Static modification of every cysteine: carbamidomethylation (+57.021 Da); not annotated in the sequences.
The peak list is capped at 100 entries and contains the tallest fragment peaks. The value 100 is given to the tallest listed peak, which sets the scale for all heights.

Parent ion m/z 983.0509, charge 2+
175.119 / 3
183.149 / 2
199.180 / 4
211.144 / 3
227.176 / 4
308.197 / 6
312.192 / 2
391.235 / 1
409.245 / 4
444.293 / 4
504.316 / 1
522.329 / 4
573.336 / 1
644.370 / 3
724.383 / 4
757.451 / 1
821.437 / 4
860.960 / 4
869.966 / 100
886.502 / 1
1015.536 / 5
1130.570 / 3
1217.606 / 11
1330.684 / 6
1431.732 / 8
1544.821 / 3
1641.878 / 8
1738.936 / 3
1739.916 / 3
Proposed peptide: LLPPLTISDEEIAEAVVR
Estimated probability: 0.99
Modifications: none
Theoretical neutral mass: 1964.0830 Da
Share of listed intensity explained: 96%
Organism: Paracoccus denitrificans
Residues the ladder does not order: A15-V17
Fragment assignments: 869.966 is y16^2+, 1217.606 is y11, 1431.732 is y13, 1641.878 is y15, 308.197 is int(LPP), 1330.684 is y12, 1015.536 is y9, 409.245 is int(PPLT), 227.176 is b2, 199.180 is a2, 444.293 is y4, 522.329 is int(PPLTI), 821.437 is y15^2+, 860.960 is y16-18^2+, 1130.570 is y10, 644.370 is y6, 1738.936 is y16, 175.119 is y1, 211.144 is int(LP), 1544.821 is y14, 312.192 is int(PLT), 183.149 is int(LP-28), 757.451 is y7, 886.502 is y8, 573.336 is y5

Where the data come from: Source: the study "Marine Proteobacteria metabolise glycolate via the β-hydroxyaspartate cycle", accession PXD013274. organism=Paracoccus denitrificans PD1222. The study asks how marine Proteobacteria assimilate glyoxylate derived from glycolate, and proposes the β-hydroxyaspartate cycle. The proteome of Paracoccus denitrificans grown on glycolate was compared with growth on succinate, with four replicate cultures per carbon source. Sample details: strain: PD1222; material: cells; time: mid-exponential phase; extract: SDS lysate, tryptic peptides (SP3). The enzyme used for digestion was trypsin. Instrument | Q Exactive.